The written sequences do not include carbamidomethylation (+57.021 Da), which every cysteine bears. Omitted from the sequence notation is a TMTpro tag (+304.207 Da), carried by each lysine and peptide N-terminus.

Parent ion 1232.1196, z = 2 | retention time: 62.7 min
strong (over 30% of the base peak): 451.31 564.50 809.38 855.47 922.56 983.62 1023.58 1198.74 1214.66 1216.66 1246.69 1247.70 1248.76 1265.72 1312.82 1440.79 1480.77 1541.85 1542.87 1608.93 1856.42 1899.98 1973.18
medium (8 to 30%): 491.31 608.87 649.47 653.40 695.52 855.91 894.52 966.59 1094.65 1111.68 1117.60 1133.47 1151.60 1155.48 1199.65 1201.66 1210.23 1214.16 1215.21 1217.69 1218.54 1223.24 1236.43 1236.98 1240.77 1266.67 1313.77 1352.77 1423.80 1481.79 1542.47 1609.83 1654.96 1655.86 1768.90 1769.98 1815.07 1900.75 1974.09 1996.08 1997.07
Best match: GEGTCITQNSQQCMLK
Estimated probability: 99%
Elemental formula: C88[13C]14H173N25[15N]4O34S3
Calculated mass: 2462.2213 Da
Precursor mass error: +1.4 ppm
Matched intensity: 68%
Bond coverage: 13 of 15
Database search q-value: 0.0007
Observed mass: 2462.225 Da
Residues the ladder does not order: G1-E2, G3-T4
Explained peaks:
451.31  y(1)
491.31  b(2)
564.50  y(2)
649.47  b(4)
695.52  y(3)
809.38  b(5)
855.47  y(4)
894.52  a(6)
922.56  b(6)
966.59  y(5)-17
983.62  y(5)
1023.58  b(7)
1094.65  y(6)-17
1111.68  y(6)
1151.60  b(8)
1198.74  y(7)
1199.65  y(7) 13C
1223.24  p-18(2+)
1265.72  b(9)
1266.67  b(9) 13C
1312.82  y(8)
1313.77  y(8) 13C
1352.77  b(10)
1423.80  y(9)-17
1440.79  y(9)
1480.77  b(11)
1481.79  b(11) 13C
1541.85  y(10)
1608.93  b(12)
1609.83  b(12) 13C
1654.96  y(11)
1655.86  y(11) 13C
1768.90  b(13)
1769.98  b(13) 13C
1815.07  y(12)
1899.98  b(14)
1973.18  y(14)
1974.09  y(14) 13C

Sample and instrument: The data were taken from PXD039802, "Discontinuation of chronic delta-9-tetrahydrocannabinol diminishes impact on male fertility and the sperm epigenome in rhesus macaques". Derived from Macaca mulatta. The sample: run type: fraction series; material: seminal fluid; mixed conditions: pre-THC, moderate THC, heavy THC and post-discontinuation samples plus pooled reference. Protease for the digest: trypsin. MS instrument: Orbitrap Fusion. MS2 resolution: low (0.5 m/z tolerance).